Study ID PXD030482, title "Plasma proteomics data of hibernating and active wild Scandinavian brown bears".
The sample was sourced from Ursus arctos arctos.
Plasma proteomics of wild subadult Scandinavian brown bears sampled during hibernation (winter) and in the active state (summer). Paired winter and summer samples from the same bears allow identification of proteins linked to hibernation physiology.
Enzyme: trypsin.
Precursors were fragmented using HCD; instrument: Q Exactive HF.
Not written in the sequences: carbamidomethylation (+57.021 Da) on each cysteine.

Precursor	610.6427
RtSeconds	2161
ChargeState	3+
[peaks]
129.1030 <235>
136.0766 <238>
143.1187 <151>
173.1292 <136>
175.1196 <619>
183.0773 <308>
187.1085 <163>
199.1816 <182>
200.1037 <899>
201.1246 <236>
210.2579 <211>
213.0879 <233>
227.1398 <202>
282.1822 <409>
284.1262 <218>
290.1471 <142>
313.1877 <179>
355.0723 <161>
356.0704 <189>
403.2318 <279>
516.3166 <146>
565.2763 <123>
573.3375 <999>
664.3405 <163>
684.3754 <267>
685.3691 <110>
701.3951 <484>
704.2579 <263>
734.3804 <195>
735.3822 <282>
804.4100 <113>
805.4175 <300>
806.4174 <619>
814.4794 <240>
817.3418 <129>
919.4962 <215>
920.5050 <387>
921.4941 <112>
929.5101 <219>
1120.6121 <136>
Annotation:
175.1196: y1
290.1471: y2
403.2318: y3
516.3166: y4
573.3375: y5
701.3951: y6
814.4794: y7
929.5101: y8
200.1037: b2
313.1877: b3
684.3754: y6-17
183.0773: b2-17
213.0879: int PD
284.1262: int PDA
Peptide candidates:
1. AQLPDASSMDLQGLIDR | 99%
PTMs: none
Chemical formula: C76H128N22O28S
Calculated monoisotopic mass: 1828.8989 Da
Bond coverage: 10 of 16
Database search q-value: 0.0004